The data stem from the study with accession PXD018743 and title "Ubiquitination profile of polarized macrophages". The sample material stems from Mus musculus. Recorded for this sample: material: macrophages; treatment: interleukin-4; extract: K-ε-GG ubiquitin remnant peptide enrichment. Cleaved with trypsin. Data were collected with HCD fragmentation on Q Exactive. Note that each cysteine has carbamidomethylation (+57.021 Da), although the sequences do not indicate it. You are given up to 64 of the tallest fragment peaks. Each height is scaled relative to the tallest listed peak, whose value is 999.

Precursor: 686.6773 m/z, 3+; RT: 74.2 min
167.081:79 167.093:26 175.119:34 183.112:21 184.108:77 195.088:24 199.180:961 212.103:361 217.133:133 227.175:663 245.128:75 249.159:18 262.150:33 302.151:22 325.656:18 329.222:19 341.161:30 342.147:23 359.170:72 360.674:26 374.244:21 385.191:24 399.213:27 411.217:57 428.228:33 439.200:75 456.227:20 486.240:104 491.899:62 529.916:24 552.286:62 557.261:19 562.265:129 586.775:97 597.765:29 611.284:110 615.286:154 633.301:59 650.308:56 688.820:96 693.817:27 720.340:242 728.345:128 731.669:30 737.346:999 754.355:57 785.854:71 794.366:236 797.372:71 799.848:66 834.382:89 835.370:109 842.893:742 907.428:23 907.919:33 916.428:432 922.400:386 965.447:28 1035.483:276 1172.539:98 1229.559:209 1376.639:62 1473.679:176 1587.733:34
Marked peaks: 737.35 y13 2+, 199.18 a2, 842.89 y15 2+, 227.18 b2, 916.43 y16 2+, 922.40 y8, 212.10 int PN, 1035.48 y9, 720.34 y6, 794.37 y14 2+, 1229.56 y11, 1473.68 y13, 615.29 y11 2+, 217.13 int FP-CO, 562.27 y15 3+, 728.35 y13-H2O 2+, 611.28 y16 3+, 835.37 y7, 486.24 y4, 1172.54 y10, 586.78 y10 2+, 688.82 y12 2+, 834.38 y15-NH3 2+, 184.11 int PN-CO, 245.13 int FP, 359.17 int FPN, 785.85 y14-NH3 2+, 1376.64 y12, 1587.73 y14, 175.12 y1, 907.92 y16-NH3 2+, 262.15 y2, 399.21 y3, 167.09 int GH-CO, 360.67 y6 2+, 195.09 int GH, 907.43 y16-H2O 2+, 302.15 int PFG, 374.24 b3
Possible identities:
  LIFPNPFGHLSDSFSHSR (prob. 0.99)
Mods: none
Monoisotopic mass: 2057.0119 Da
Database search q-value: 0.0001
Species: Mus musculus
Observed mass: 2057.010 Da